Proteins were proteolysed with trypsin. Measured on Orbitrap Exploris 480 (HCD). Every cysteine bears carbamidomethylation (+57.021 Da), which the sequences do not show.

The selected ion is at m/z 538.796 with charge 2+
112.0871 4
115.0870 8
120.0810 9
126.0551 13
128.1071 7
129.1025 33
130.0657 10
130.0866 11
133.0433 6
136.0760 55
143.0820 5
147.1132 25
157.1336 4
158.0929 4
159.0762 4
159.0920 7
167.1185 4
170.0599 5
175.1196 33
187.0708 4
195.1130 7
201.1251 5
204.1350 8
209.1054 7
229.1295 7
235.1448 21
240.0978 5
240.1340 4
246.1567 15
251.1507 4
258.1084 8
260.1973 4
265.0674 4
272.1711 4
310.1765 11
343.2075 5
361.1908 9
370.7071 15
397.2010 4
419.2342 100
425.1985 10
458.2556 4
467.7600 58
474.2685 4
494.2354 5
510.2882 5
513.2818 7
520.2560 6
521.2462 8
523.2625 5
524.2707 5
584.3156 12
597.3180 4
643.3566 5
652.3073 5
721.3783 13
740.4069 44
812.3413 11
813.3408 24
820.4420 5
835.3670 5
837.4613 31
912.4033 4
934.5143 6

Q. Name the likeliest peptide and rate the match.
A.
1) AAPPPSNVPAR 99%

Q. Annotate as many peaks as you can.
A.
  175.12 y1
  246.16 y2
  343.21 y3
  643.36 y6
  740.41 y7
  370.71 y7 2+
  837.46 y8
  419.23 y8 2+
  934.51 y9
  467.76 y9 2+
  143.08 b2
  240.13 b3
  158.09 y1-NH3
  229.13 y2-NH3
  115.09 a2
  167.12 internal PP-CO
  195.11 internal PP
  112.09 imm(R-NH3)

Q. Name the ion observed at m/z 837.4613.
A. The ion at m/z 837.4613 is y8, corresponding to the last 8 residues (PPSNVPAR), charge 1+.

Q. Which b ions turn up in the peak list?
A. b2 and b3.